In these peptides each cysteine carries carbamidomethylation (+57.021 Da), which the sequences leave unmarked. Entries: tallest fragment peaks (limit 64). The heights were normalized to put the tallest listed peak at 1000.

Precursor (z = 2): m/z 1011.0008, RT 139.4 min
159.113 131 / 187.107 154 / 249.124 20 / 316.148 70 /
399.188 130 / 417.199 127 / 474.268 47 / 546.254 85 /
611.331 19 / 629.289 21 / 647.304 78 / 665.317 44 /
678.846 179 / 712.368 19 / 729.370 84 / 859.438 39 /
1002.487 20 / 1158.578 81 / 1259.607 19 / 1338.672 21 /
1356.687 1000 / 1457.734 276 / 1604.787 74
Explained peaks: 1356.687 y13; 1457.734 y14; 678.846 y13++; 187.107 b2; 159.113 a2; 399.188 b4-H2O; 417.199 b4; 546.254 b5-H2O; 729.370 y14++; 1158.578 y11; 647.304 b6-H2O; 1604.787 b15; 316.148 b3; 474.268 y5; 665.317 b6; 859.438 y8; 1338.672 y13-H2O; 1002.487 precursor-NH3++; 249.124 internal TF; 611.331 y6; 712.368 y7
Candidate peptides:
- SVETFTPTGLEFTHGAAQK | 99%
Mods: none | Molecular formula: C90H137N23O30 | Mass error: -1.5 ppm | Share of listed intensity explained: 99% | Protein match: Iron-sulfur cluster insertion protein ErpA (erpA, Q88QQ5) | Position in protein: 2-20

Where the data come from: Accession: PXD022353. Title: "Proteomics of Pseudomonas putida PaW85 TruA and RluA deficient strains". In terms of species, the sample is from Pseudomonas putida KT2440. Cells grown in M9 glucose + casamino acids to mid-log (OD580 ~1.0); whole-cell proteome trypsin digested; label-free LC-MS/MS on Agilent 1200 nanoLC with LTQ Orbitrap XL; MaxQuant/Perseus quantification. Recorded for this sample: strain: PaW85 (KT2440 isogenic); material: whole cells; genotype: rluA deletion; medium: M9 glucose + casamino acids; time: mid-log phase. Proteins were proteolysed with trypsin. The instrument was LTQ Orbitrap XL.